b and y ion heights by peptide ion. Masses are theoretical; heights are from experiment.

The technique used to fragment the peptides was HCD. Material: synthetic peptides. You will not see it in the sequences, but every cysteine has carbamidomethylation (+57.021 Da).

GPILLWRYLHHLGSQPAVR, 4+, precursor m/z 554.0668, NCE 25
155.081	23	b2
175.119	2	y1
221.642	10	y4^2
268.166	11	b3
274.187	3	y2
345.224	4	y3
381.250	4	b4
418.761	2	b7^2
442.277	37	y4
462.931	2	b11^3
482.770	6	y9^2
494.334	3	b5
500.626	2	b12^3
511.951	1	y13^3
548.644	2	b14^3
551.299	3	y10^2
570.336	1	y5
573.978	18	y14^3
591.330	13	b15^3
611.673	50	y15^3
625.364	2	b10^2
649.367	100	y16^3
657.368	2	y6
687.062	88	y17^3
689.373	12	y12^2
693.893	4	b11^2
714.389	11	y7
719.413	2	y18^3
750.435	1	b12^2
778.946	2	b13^2
822.462	7	b14^2
827.473	5	y8
886.491	10	b15^2
1112.661	1	b9

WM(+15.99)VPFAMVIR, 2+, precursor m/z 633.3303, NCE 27
175.119	2	y1
288.203	1	y2
334.122	56	b2
417.239	6	y7^2
433.190	23	b3
466.773	3	y8^2
518.312	2	y4
589.349	3	y5
736.417	3	y6
833.470	100	y7
932.539	40	y8
1079.574	6	y9

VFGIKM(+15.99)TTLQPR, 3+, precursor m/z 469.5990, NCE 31
175.119	12	y1
247.144	29	b2
257.161	2	y4^2
272.172	54	y2
273.176	5	b5^2
304.166	11	b3
397.217	1	b7^2
400.230	43	y3
431.726	1	y7^2
495.774	88	y8^2
504.283	1	b9^2
513.314	70	y4
552.316	12	y9^2
580.826	82	y10^2
614.362	35	y5
654.361	100	y11^2
715.410	68	y6
793.428	2	b7
862.445	54	y7
894.475	3	b8
990.540	11	y8

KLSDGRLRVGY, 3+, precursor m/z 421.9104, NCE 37
182.081	13	y1
239.103	12	y2
338.171	2	y3
382.232	1	y6^2
410.743	100	y7^2
468.257	5	y8^2
494.272	6	y4
511.773	43	y9^2
568.315	92	y10^2
607.356	16	y5

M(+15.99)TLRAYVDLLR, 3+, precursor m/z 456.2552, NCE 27
175.119	10	y1
201.147	2	y3^2
249.090	5	b2
258.661	3	y4^2
259.641	4	b4^2
288.203	18	y2
295.160	6	b5^2
308.195	4	y5^2
376.692	3	b6^2
401.287	35	y3
483.739	1	b8^2
503.296	14	y8^2
516.314	100	y4
518.276	1	b4
559.838	79	y9^2
589.313	12	b5
610.362	37	y10^2
752.376	14	b6
778.446	3	y6
849.483	3	y7
966.471	2	b8

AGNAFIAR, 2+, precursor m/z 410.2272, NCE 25
129.066	14	b2
175.119	8	y1
243.109	35	b3
246.156	22	y2
253.658	1	y4^2
289.176	1	y5^2
314.146	17	b4
346.198	6	y6^2
359.240	55	y3
461.214	2	b5
506.309	100	y4
577.346	46	y5
691.389	23	y6
748.410	19	y7

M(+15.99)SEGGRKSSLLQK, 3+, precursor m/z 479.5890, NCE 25
147.113	17	y1
235.075	26	b2
364.117	13	b3
388.255	4	y3
508.814	9	y9^2
537.325	78	y10^2
581.798	9	b11^2
588.372	9	y5
601.846	100	y11^2
645.362	96	y12^2
675.404	9	y6

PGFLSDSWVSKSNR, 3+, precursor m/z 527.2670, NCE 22
155.081	17	b2
302.150	33	b3
482.254	33	y8^2
583.283	50	y10^2
591.321	33	y5
639.826	50	y11^2
713.360	67	y12^2
741.870	100	y13^2

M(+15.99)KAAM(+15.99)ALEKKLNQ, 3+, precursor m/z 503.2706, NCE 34
147.076	33	y1
209.610	4	b4^2
261.119	25	y2
276.138	55	b2
283.127	52	b5^2
315.700	11	y5^2
318.646	52	b6^2
347.175	40	b3
374.203	8	y3
380.222	8	y6^2
418.212	39	b4
436.764	19	y7^2
472.282	15	y8^2
502.298	46	y4
545.800	22	y9^2
565.247	33	b5
567.804	15	b10^2
581.318	46	y10^2
616.837	100	y11^2
624.346	28	b11^2
630.393	59	y5
636.284	96	b6
680.884	24	y12^2
681.368	21	b12^2
749.368	7	b7
759.436	72	y6
872.520	21	y7
878.411	6	b8
943.557	14	y8
1006.506	2	b9
1161.630	5	y10

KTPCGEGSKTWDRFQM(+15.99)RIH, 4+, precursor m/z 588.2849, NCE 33
156.077	47	y1
230.150	18	b2
269.161	2	y2
469.231	4	y10^3
502.266	10	y7^2
559.780	4	y8^2
559.947	6	y13^3
572.297	8	y4
621.969	6	y15^3
652.819	12	y9^2
673.297	2	b6
675.312	24	y16^3
703.343	26	y10^2
707.663	100	y17^3
732.354	2	b18^3
741.346	14	y18^3
767.391	4	y11^2
810.907	2	y12^2
839.418	10	y13^2
903.939	4	y14^2
932.450	20	y15^2
945.446	2	b9
1012.465	18	y16^2

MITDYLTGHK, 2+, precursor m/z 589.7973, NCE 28
147.113	4	y1
245.132	30	b2
284.172	3	y2
341.193	5	y3
346.180	5	b3
442.241	9	y4
461.206	3	b4
467.735	18	y8^2
524.277	6	y9^2
555.325	8	y5
718.388	15	y6
833.415	17	y7
934.463	100	y8
1032.482	2	b9
1047.547	12	y9

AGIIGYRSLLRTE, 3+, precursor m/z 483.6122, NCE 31
129.066	3	b2
242.150	8	b3
249.108	2	y2
405.209	1	y3
518.293	2	y4
519.291	5	y8^2
547.801	79	y9^2
604.343	100	y10^2
631.377	1	y5
660.885	16	y11^2
689.396	42	y12^2
718.409	4	y6

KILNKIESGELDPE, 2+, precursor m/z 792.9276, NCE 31
148.060	2	y1
242.186	1	b2
245.113	100	y2
355.270	2	b3
360.140	11	y3
469.313	2	b4
556.819	3	b10^2
597.408	4	b5
613.361	2	b11^2
670.875	16	b12^2
710.492	5	b6
839.535	4	b7
926.567	3	b8
983.588	2	b9
1112.631	5	b10
1225.715	7	b11
1340.742	31	b12
1343.669	1	y12